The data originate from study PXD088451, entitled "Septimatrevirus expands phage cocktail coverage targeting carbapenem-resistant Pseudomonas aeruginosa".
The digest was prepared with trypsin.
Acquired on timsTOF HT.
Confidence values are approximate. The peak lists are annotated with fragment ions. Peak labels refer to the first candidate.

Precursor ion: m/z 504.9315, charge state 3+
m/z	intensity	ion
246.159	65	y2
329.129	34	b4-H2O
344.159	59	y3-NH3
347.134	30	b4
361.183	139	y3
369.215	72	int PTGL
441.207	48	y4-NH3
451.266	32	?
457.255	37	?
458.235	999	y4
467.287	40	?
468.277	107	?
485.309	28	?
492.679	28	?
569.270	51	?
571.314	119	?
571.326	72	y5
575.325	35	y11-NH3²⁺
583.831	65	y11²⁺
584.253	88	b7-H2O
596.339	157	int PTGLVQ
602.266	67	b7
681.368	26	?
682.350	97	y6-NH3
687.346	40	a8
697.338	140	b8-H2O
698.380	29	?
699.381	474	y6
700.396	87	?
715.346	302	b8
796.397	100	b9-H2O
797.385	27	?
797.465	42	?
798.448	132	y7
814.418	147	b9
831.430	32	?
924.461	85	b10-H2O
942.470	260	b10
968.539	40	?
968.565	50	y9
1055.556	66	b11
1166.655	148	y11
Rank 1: AGSMPTGLVQIPN(deam)AR, very strong
Chemical formula: C64H109N19O21S
Theoretical neutral mass: 1511.7766 Da
Source protein: Virion protein (A0A6M4B7P5)
Residues: 171-185
Observed mass: 1511.773 Da